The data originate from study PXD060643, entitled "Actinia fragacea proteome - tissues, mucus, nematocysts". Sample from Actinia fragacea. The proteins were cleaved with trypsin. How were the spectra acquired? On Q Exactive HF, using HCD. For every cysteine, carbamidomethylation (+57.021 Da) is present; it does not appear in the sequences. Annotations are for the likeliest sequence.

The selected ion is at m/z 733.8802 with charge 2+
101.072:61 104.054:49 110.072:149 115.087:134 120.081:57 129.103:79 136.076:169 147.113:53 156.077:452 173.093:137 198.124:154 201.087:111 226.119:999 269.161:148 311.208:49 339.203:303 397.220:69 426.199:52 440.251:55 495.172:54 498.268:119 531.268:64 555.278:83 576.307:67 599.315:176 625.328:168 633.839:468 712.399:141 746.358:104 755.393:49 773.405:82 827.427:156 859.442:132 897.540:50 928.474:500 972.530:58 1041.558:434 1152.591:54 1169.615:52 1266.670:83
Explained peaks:
156.077 y1 +H
269.161 y2 +L
397.220 y3 +Q
498.268 y4 +T
599.315 y5 +T
712.399 y6 +L
827.427 y7 +D
928.474 y8 +T
1041.558 y9 +I
1169.615 y10 +Q
1266.670 y11 +P
633.839 y11^2
201.087 b2 +AE
426.199 b4 +PQ
1152.591 y10-NH3
576.307 y10-H2O^2
625.328 y11-NH3^2
173.093 a2
198.124 internal PQ-CO
226.119 internal PQ
339.203 internal PQI
440.251 internal PQIT
555.278 internal PQITD
101.072 imm Q
110.072 imm H
Putative IDs: {"AEPQITDLTTQLH": "99%"}
Calculated mass: 1465.7413 Da
Error: +3.1 ppm
Bond coverage: 11 of 12
From protein: Major antigen-like (LOC116302485, A0A6P8ILG1)
Measured neutral mass: 1465.746 Da
Cleavage: one end was not made by the enzyme
Stretches of unproven order: A1-E2